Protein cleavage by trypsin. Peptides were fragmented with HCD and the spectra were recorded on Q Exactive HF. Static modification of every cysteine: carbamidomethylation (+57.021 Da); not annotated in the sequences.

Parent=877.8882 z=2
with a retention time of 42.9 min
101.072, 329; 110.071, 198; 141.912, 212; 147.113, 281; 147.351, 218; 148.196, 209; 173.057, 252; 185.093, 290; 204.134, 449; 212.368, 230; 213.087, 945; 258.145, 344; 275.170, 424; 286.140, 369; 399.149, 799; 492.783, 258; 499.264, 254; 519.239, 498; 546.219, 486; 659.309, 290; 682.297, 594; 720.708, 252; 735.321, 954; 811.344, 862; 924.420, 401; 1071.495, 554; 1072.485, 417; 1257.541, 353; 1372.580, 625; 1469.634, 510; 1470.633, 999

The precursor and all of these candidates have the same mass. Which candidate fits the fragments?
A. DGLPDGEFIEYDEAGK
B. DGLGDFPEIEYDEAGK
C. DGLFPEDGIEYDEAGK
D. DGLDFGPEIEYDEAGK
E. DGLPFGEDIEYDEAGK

Option A.

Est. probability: 99%
Interpreted peaks: 147.113 is y1+, 204.134 is y2+, 275.170 is y3+, 519.239 is y5+, 682.297 is y6+, 811.344 is y7+, 924.420 is y8+, 1071.495 is y9+, 1257.541 is y11+, 1372.580 is y12+, 1469.634 is y13+, 735.321 is y13++, 173.057 is b2+, 286.140 is b3+, 258.145 is a3+, 185.093 is int(PD-CO), 213.087 is int(PD), 399.149 is int(PDGE), 546.219 is int(PDGEF)